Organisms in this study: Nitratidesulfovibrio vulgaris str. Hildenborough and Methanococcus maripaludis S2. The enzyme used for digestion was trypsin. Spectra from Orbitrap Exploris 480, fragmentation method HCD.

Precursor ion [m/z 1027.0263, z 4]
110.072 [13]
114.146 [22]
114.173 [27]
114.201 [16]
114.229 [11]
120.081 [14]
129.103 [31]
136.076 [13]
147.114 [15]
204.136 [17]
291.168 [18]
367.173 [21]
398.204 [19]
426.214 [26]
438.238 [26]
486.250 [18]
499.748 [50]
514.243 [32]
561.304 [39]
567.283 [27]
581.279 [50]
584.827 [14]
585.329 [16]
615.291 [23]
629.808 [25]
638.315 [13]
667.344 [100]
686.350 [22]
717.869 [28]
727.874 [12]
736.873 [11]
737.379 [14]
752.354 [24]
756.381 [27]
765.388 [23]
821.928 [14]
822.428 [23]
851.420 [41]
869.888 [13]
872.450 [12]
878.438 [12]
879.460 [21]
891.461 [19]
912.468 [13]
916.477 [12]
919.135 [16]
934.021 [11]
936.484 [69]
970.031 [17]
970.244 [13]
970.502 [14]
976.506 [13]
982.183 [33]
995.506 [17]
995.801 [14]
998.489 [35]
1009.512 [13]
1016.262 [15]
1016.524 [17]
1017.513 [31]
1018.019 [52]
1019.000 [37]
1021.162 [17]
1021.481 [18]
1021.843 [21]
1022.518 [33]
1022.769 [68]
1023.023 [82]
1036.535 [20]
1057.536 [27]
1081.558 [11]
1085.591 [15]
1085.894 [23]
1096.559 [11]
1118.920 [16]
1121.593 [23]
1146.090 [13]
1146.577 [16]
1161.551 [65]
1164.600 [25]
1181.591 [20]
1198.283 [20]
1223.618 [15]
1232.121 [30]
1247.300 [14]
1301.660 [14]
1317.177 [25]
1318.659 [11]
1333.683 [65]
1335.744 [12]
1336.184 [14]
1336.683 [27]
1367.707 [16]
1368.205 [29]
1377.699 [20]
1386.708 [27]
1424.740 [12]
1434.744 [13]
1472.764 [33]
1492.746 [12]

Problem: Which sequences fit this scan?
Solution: GATHFTHVFYPLTGLTAEKHDSFLTPDGKGGALAEFSGK [high]

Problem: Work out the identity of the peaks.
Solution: y1 = 147.114, y2 = 204.136, y3 = 291.168, y4 = 438.238, y5 = 567.283, y6 = 638.315, y8 = 822.428, y9 = 879.460, y10 = 936.484, y12 = 1121.593, y12 2+ = 561.304, y14 = 1333.683, y14 2+ = 667.344, y15 = 1434.744, y15 2+ = 717.869, y18 2+ = 891.461, y20 2+ = 1017.513, y21 2+ = 1081.558, y22 2+ = 1146.090, y23 2+ = 1181.591, y24 2+ = 1232.121, y26 2+ = 1317.177, y26 3+ = 878.438, y27 2+ = 1367.707, y29 2+ = 1472.764, y29 3+ = 982.183, b4 = 367.173, b5 = 514.243, b6 = 615.291, b7 = 752.354, b8 = 851.420, b8 2+ = 426.214, b9 = 998.489, b9 2+ = 499.748, b10 = 1161.551, b10 2+ = 581.279, b11 2+ = 629.808, b12 2+ = 686.350, b13 2+ = 736.873, b14 2+ = 765.388, b15 2+ = 821.928, b16 2+ = 872.450, b19 2+ = 1036.535, b24 2+ = 1336.184, b25 2+ = 1386.708, b27 2+ = 1492.746, b27 3+ = 995.506, y1-H2O = 129.103, y24-NH3 2+ = 1223.618, b13-H2O 2+ = 727.874, b14-H2O 2+ = 756.381, b20-NH3 2+ = 1096.559, b25-H2O 2+ = 1377.699, a5 = 486.250, prec-H2O 4+ = 1022.518, prec-NH3 4+ = 1022.769, int PDGK = 398.204, H immonium = 110.072, F immonium = 120.081, Y immonium = 136.076, b13 2+ iso1 = 737.379, y20 2+ iso1 = 1018.019, prec-NH3 4+ iso1 = 1023.023, b24 2+ iso1 = 1336.683, y27 2+ iso1 = 1368.205